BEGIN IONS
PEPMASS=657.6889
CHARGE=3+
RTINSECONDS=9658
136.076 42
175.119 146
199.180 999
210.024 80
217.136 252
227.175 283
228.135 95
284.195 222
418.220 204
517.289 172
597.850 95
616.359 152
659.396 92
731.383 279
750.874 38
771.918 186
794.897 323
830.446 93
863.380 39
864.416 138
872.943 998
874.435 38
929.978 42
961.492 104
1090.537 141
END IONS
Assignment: IIGVAQGNKEMVDVVGWR, confident
PTMs: none
Calculated mass: 1970.0408 Da
Backbone bonds with an ion: 11 of 17
From protein: Tail-specific protease prc (prc, Q88M55)
Location: 295-312
Order not shown by the fragments: A5-K9, G16-W17
What each peak is: 175.119 -> y1 | 199.180 -> a2 | 227.175 -> b2 | 228.135 -> int GVA | 284.195 -> b3 | 418.220 -> y3 | 517.289 -> y4 | 616.359 -> y5 | 731.383 -> y6 | 750.874 -> y13-NH3++ | 794.897 -> y14++ | 830.446 -> y7 | 872.943 -> y16++ | 961.492 -> y8 | 1090.537 -> y9

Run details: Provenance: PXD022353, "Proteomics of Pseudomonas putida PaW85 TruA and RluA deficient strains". Sample: Pseudomonas putida KT2440. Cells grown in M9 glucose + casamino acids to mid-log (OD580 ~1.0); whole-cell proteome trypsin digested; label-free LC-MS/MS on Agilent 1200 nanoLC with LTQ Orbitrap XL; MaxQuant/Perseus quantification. Sample conditions: strain: PaW85 (KT2440 isogenic); material: whole cells; genotype: wild type; medium: M9 glucose + casamino acids; time: mid-log phase. The digest was prepared with trypsin. The instrument was LTQ Orbitrap XL.